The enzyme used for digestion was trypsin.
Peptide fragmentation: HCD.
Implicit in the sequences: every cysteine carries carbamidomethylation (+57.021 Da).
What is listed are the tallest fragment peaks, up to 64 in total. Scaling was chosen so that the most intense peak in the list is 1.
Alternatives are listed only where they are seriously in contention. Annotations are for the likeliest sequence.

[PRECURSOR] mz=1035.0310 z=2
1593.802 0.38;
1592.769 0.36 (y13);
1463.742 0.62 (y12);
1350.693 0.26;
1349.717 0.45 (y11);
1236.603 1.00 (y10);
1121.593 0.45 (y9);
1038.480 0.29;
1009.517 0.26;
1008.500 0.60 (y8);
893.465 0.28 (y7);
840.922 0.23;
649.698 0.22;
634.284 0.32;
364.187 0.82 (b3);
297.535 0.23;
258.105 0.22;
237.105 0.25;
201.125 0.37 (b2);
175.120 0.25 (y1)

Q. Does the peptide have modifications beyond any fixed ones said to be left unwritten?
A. No reportable modification.

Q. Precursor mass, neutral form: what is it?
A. 2068.047 Da, calculated as (m/z − 1.00728) × 2.

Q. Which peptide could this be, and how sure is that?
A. SLYLENLDIDTDEILFR
ID confidence: 0.99

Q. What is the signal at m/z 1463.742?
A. The peak at m/z 1463.742 is the ion y12, which here means the last 12 residues (NLDIDTDEILFR), charge 1+.

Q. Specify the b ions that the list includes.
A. b2 and b3.